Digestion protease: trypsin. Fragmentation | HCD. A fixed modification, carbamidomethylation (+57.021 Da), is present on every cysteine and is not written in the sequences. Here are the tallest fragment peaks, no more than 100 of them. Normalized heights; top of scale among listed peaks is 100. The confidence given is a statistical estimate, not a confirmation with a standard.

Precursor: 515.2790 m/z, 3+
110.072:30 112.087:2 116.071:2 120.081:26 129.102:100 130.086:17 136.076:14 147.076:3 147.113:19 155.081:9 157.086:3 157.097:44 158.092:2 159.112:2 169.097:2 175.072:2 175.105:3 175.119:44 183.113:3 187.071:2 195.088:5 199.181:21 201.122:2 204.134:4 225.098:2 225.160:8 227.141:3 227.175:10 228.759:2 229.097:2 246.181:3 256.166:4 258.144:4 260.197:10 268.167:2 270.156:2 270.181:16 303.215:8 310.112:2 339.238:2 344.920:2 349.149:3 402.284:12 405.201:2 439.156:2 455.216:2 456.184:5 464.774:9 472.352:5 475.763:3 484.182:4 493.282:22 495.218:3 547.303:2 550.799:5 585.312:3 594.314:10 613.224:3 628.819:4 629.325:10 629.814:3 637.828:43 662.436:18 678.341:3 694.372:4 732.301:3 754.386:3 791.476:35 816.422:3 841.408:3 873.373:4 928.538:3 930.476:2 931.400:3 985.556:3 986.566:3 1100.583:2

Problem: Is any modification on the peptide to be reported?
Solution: Yes, the peptide has carbamylation on the N-terminus.

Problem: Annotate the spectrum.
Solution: {"175.12": "y1+ +R", "303.22": "y2+ +K", "402.28": "y3+ +V", "662.44": "y5+ +FI", "791.48": "y6+ +E", "928.54": "y7+ +H", "464.77": "y7++", "985.56": "y8+ +G", "493.28": "y8++", "1100.58": "y9+ +D", "550.80": "y9++", "594.31": "y10++ +S", "637.83": "y11++ +S", "694.37": "y12++ +I", "157.10": "b1+ +[+43.0058]-L", "270.18": "b2+ +I", "158.09": "y1-NH3+", "585.31": "y10-H2O++", "628.82": "y11-H2O++", "629.33": "y11-NH3++", "129.10": "a1+", "147.08": "internal SS-CO", "175.07": "internal SS", "183.11": "internal IS-H2O", "195.09": "internal GH", "201.12": "internal IS", "310.11": "internal DGH", "439.16": "internal DGHE", "110.07": "Imm-H", "112.09": "Imm-R-NH3", "120.08": "Imm-F", "986.57": "y8+ isotope"}

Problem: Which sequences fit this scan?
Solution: [+43.0058]-LISSDGHEFIVKR, probability 0.99

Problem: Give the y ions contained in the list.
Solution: y1, y2, y3, y5, y6, y7, y8, y9, y10, y11 and y12.

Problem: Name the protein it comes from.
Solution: Elongin-C (ELOC, Q15369), residues 21 to 33.

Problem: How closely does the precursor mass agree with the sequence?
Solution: Error -0.2 ppm vs. calculated m/z 515.2791.

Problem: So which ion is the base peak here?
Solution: The peak at m/z 129.102 is a1+: the first residue (L), charge 1+, minus CO.